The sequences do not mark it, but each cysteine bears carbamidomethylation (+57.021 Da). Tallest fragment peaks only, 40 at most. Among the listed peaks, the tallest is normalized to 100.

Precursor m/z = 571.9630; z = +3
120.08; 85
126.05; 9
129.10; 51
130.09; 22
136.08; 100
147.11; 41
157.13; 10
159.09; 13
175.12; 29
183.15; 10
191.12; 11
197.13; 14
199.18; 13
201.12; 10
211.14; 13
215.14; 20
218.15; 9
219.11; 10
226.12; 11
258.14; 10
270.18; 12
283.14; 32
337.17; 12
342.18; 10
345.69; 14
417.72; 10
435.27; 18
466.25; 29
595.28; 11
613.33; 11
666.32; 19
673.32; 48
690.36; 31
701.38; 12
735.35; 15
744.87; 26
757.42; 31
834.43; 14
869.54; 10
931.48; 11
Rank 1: NTTGHTGLELPLMMAK, 0.60
Observed mass: 1712.867 Da
Assigned peaks: 129.10 -> y1-H2O, 147.11 -> y1, 690.36 -> y6, 130.09 -> y1-NH3, 345.69 -> y6(2+), 201.12 -> y2-NH3, 218.15 -> y2

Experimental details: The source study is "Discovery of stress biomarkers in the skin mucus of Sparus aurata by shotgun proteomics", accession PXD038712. Sampled organism(s): Sparus aurata. Conditions of this sample: material: skin mucus; treatment: hypoxia. Proteolysis: trypsin. Recorded on Q Exactive.